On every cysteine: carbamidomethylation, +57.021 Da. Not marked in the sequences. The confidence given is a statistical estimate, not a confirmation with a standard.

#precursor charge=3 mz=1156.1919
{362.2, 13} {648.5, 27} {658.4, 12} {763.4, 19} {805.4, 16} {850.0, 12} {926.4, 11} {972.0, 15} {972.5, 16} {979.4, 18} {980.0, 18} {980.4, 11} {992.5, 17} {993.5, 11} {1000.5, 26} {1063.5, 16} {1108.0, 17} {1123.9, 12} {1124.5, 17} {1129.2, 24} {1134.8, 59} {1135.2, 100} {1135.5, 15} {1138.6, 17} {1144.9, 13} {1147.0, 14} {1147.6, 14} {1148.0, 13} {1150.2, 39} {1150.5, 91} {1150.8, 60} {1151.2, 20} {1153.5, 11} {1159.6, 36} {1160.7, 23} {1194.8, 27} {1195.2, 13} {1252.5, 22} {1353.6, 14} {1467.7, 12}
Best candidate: RGSDELFSTCVTNGPFIM[Oxidation]SSNSASAAN[Deamidated]GNDSKK
Estimated probability: 80%
Competing matches: RGSDELFSTCVTNGPFIM[Oxidation]SSNSASAANGN[Deamidated]DSKK (prob. 5%)
From protein: Polypyrimidine tract-binding protein 1 (PTBP1, P26599) | Protein's organism: Homo sapiens | Precursor neutral mass: 3465.554 Da
Peaks accounted for, assuming the first:
{362.2, 13} [y3] {648.5, 27} [y6] {658.4, 12} [b6] {763.4, 19} [y7] {805.4, 16} [b7] {850.0, 12} [y17^2] {926.4, 11} [?] {972.0, 15} [y19^2] {972.5, 16} [?] {979.4, 18} [?] {980.0, 18} [?] {980.4, 11} [?] {992.5, 17} [y10] {993.5, 11} [?] {1000.5, 26} [y20^2] {1063.5, 16} [y11] {1108.0, 17} [y22^2] {1123.9, 12} [?] {1124.5, 17} [?] {1129.2, 24} [?] {1134.8, 59} [?] {1135.2, 100} [?] {1135.5, 15} [b10-H2O] {1138.6, 17} [?] {1144.9, 13} [?] {1147.0, 14} [?] {1147.6, 14} [?] {1148.0, 13} [?] {1150.2, 39} [?] {1150.5, 91} [?] {1150.8, 60} [?] {1151.2, 20} [?] {1153.5, 11} [b10] {1159.6, 36} [?] {1160.7, 23} [?] {1194.8, 27} [?] {1195.2, 13} [?] {1252.5, 22} [b11] {1353.6, 14} [b12] {1467.7, 12} [b13]

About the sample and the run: Sample: Homo sapiens. Digestion was done with trypsin. Mass spectrometer: Orbitrap Fusion Lumos. Fragmentation method: HCD. The fragment scans are low resolution (about ±0.5 m/z).